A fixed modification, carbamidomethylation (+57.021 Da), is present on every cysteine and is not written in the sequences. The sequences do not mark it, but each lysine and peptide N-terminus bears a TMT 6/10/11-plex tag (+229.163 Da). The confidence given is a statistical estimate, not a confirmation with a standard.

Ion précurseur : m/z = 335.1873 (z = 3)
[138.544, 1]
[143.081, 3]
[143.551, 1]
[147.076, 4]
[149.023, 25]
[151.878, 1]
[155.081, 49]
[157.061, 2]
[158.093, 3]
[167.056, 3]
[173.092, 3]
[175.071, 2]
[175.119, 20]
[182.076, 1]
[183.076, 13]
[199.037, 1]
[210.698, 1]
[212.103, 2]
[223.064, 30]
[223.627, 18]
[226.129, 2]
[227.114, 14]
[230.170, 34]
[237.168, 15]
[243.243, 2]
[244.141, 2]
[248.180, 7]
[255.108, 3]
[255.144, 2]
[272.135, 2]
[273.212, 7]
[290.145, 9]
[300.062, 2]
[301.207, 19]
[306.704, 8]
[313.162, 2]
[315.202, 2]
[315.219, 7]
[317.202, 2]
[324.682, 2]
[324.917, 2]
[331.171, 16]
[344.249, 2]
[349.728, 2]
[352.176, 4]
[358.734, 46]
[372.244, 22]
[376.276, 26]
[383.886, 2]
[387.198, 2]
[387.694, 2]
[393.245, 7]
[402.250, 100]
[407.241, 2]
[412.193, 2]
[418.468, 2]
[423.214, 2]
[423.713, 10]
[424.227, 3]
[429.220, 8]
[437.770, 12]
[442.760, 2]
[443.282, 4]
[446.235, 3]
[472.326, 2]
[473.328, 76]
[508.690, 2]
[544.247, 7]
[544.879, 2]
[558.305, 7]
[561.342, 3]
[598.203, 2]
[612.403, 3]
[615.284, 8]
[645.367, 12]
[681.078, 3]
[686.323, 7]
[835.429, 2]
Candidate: AAADRDR, probability 98%
Monoisotopic mass: 1002.5409 Da; Error: -0.9 ppm; Intensity explained: 24%; Backbone bonds with an ion: 6 of 6; Protein match: Atypical kinase COQ8A, mitochondrial (COQ8A, Q8NI60); Protein's organism: Homo sapiens; Measured neutral mass: 1002.540 Da; Residues whose order the peaks leave open: none
Ions assigned: 158.093: y1-NH3, 175.119: y1, 223.627: y3++, 230.170: tag ion, 272.135: y2-H2O, 273.212: a1, 290.145: y2, 301.207: b1, 344.249: a2, 352.176: y6++, 372.244: b2, 429.220: y3-NH3, 443.282: b3, 544.247: y4-NH3, 558.305: b4, 615.284: y5-NH3, 686.323: y6-NH3

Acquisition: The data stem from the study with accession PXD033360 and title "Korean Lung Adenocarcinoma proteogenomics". Species sampled: Homo sapiens. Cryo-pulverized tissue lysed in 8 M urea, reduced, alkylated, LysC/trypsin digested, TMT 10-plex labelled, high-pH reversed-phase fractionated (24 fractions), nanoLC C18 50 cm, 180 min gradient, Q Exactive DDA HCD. Conditions of this sample: material: lung tissue; clinical group: never-smoker lung adenocarcinoma without EGFR or ALK alteration; extract: tryptic peptides, high-pH reversed-phase fraction, global proteome; fraction: 11. The proteins underwent trypsin digestion. The fragmentation method was HCD, and the measurements were made on Q Exactive.